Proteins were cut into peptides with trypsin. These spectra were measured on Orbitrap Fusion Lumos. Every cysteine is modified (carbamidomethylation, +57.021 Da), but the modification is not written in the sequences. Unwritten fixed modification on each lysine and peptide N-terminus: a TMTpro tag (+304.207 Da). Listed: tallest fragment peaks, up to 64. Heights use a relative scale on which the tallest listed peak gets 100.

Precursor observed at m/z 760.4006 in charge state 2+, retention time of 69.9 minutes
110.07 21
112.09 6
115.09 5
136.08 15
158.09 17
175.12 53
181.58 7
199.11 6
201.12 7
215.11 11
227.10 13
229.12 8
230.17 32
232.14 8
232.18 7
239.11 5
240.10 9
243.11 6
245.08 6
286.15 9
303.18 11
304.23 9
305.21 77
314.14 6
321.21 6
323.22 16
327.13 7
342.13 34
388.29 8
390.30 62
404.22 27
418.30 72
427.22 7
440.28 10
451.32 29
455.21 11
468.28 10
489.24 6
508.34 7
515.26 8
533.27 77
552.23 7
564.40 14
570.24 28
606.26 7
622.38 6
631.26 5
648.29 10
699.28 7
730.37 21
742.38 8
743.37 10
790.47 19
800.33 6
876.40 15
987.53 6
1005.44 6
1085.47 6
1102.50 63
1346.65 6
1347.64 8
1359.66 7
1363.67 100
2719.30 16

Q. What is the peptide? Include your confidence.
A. IPEDLDETAGR 99%

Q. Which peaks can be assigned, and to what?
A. 305.21 (whole tag); 533.27 (y5); 418.30 (b1); 1102.50 (y10); 390.30 (a1); 175.12 (y1); 342.13 (PED internal); 570.24 (PEDLD internal); 404.22 (y4); 158.09 (y1-NH3); 876.40 (y8); 227.10 (PE internal); 215.11 (y2-NH3); 455.21 (PEDL internal); 303.18 (y3); 648.29 (y6); 743.37 (y7-H2O); 286.15 (y3-NH3); 515.26 (y5-H2O); 229.12 (DL internal); 232.14 (y2); 201.12 (DL-CO internal); 699.28 (PEDLDE internal); 112.09 (immonium R-NH3); 199.11 (PE-CO internal); 245.08 (ED internal); 1085.47 (y10-NH3); 1005.44 (y9); 987.53 (b6); 631.26 (y6-NH3)

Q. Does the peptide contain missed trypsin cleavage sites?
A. Zero.

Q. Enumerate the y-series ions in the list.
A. y1, y2, y3, y4, y5, y6, y8, y9 and y10.